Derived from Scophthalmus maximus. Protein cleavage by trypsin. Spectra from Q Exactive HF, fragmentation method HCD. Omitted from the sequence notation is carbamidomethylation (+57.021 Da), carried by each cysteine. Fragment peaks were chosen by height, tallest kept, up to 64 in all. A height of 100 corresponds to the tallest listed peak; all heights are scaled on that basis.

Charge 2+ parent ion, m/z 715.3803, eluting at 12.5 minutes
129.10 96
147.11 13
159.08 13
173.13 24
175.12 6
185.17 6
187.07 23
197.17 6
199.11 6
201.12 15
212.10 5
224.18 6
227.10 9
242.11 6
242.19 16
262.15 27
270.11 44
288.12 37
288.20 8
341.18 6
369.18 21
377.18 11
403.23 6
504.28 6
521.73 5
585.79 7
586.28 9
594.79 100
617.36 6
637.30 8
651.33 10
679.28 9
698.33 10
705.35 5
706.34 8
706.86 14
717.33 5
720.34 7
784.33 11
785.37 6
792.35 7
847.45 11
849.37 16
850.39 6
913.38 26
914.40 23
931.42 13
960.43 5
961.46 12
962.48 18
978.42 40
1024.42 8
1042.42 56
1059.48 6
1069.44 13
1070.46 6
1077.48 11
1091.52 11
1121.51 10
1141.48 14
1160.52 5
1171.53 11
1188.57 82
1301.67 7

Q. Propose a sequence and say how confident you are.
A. KLPEDTELTAGQK (0.99)

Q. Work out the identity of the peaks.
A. 147.11 -> y1 +K, 403.23 -> y4 +AGQ, 504.28 -> y5 +T, 617.36 -> y6 +L, 847.45 -> y8 +TE, 962.48 -> y9 +D, 1091.52 -> y10 +E, 1188.57 -> y11 +P, 594.79 -> y11^2, 651.33 -> y12^2 +L, 242.19 -> b2 +KL, 129.10 -> y1-18, 585.79 -> y11-18^2, 586.28 -> y11-17^2, 224.18 -> b2-18
Probable co-eluting peptide: DATVEEM[Oxidation]M[Oxidation]LDSR (2+), giving 175.12 -> y1, 187.07 -> b2, 262.15 -> y2, 288.12 -> b3, 377.18 -> y3, 637.30 -> y5, 784.33 -> y6, 913.38 -> y7, 1042.42 -> y8, 1141.48 -> y9